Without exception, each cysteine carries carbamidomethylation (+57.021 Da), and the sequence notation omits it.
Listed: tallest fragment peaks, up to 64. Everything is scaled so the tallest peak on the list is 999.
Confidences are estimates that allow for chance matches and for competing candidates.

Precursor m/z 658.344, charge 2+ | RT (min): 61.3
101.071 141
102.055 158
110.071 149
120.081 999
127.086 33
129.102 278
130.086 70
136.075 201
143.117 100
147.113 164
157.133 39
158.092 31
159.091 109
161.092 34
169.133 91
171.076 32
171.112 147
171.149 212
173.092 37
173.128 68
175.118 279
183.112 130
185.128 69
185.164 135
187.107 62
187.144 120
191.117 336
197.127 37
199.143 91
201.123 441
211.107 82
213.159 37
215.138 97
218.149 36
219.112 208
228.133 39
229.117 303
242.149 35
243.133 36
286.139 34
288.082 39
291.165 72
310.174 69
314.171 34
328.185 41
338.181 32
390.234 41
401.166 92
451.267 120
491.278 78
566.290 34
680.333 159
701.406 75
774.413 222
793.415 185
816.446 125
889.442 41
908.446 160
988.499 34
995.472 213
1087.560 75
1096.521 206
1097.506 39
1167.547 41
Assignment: EVVVDPWTVSGK - 90%
Calculated mass: 1314.6820 Da
Share of listed intensity explained: 32%
Protein: Tryptophan--tRNA ligase, cytoplasmic (PANT1444_LOCUS5447, A0A7S0E8S0)
Protein positions: 26-37
Assignments:
102.055 → a1
129.102 → y1-H2O
130.086 → y1-NH3
147.113 → y1
159.091 → Imm-W
187.107 → y2-NH3
201.123 → a2
211.107 → b2-H2O
229.117 → b2
291.165 → y3
310.174 → b3-H2O
314.171 → internal VVD
328.185 → b3
390.234 → y4
491.278 → y5
774.413 → y7
889.442 → y8
908.446 → b8-H2O
988.499 → y9
1087.560 → y10

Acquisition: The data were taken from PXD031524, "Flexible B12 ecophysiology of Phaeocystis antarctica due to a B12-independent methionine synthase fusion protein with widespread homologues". Sample: Phaeocystis antarctica. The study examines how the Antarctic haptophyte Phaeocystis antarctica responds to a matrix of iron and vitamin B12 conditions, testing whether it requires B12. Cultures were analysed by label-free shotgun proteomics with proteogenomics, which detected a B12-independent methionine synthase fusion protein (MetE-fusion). Protein digestion was performed with trypsin. Instrument = Q Exactive.